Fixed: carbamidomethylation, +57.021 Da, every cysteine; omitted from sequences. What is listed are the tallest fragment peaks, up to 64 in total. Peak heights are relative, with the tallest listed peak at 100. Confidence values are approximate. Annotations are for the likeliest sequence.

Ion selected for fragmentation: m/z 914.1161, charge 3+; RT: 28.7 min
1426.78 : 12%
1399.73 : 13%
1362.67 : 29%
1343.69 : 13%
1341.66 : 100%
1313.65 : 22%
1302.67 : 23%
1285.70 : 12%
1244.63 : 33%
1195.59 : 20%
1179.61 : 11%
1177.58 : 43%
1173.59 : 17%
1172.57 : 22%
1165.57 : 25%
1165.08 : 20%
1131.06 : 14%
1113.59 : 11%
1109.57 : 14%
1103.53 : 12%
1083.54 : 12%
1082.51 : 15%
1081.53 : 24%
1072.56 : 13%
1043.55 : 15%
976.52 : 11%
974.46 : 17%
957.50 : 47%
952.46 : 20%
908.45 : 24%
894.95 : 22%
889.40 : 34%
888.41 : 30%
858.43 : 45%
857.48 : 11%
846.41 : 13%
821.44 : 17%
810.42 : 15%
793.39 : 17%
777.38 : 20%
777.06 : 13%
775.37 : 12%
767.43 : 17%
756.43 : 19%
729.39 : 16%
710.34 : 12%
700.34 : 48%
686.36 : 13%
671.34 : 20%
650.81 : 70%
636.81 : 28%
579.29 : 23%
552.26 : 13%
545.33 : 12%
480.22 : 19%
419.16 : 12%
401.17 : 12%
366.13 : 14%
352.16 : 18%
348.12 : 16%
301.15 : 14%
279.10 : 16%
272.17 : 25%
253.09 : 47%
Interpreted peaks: 1341.66 = y11 | 650.81 = b12 2+ | 700.34 = b13 2+ | 253.09 = b2 | 1244.63 = y10 | 1081.53 = y19 2+ | 908.45 = prec-NH3 3+ | 579.29 = b5 | 894.95 = y16 2+ | 1172.57 = b21-H2O 2+ | 952.46 = b8 | 671.34 = y11 2+ | 480.22 = b4 | 352.16 = b3 | 1131.06 = y20 2+ | 846.41 = y7-NH3 | 976.52 = y8
Leading candidate: HDVQVMIEGPGHVPMHLIQENMTK
Probability correct: 90%
Modifications: none
Calculated mass: 2739.3295 Da
Bonds covered: 9 of 23
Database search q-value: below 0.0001
Protein: Phosphomethylpyrimidine synthase (thiC, Q1D4L3)
Species: Myxococcus xanthus
Precursor neutral mass: 2739.326 Da
Probably mixed in: SVNIQLEWTPNPSTLK, 2+, precursor 913.99. Ions: 301.15 = b3 | 756.43 = y7 | 857.48 = y8 | 1043.55 = y9

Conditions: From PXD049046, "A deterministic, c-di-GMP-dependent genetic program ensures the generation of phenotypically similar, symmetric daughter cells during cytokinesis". Sample: Myxococcus xanthus. Experimental condition: material: cells; treatment: biotin 100 µM and cephalexin 35 µg/ml; time: 4 h; medium: 1% CTT liquid medium; extract: streptavidin enrichment of biotinylated proteins, on-bead tryptic digest. Proteins were cut into peptides with trypsin. The peptide ions were fragmented by HCD; the mass spectrometer was Orbitrap Exploris 480.